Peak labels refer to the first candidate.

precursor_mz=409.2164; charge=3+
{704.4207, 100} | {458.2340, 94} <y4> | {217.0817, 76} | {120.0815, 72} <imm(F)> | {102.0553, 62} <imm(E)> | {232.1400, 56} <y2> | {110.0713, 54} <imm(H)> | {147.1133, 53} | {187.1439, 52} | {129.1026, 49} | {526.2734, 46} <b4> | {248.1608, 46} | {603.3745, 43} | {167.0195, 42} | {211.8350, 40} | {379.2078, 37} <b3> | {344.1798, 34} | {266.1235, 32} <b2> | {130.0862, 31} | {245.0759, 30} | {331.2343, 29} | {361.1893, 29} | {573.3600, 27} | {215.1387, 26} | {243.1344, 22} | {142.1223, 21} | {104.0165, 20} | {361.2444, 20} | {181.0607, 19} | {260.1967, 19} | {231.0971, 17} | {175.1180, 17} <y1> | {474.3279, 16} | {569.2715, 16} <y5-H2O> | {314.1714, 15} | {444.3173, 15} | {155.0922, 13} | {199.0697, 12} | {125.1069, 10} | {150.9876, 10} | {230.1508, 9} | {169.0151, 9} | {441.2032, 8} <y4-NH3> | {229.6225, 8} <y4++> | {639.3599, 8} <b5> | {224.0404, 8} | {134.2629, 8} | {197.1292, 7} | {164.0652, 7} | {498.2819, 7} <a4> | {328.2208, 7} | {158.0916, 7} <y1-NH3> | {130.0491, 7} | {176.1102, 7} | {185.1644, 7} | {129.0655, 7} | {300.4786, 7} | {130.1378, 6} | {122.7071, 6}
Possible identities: {"HQIFLEPEGR": 0.99}
PTMs: none | Matched intensity: 34% | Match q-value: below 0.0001 | Protein: tRNA uridine 5-carboxymethylaminomethyl modification enzyme MnmG (mnmG, P25812) | Location: 293-302 | Species: Bacillus subtilis | Observed mass: 1224.627 Da

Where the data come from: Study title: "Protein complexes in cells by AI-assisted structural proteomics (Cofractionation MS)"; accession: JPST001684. The biological source of the sample is Bacillus subtilis subsp. subtilis str. 168. Sample conditions: strain: 168. Proteolytic enzyme: trypsin. The mass spectrometer was Q Exactive.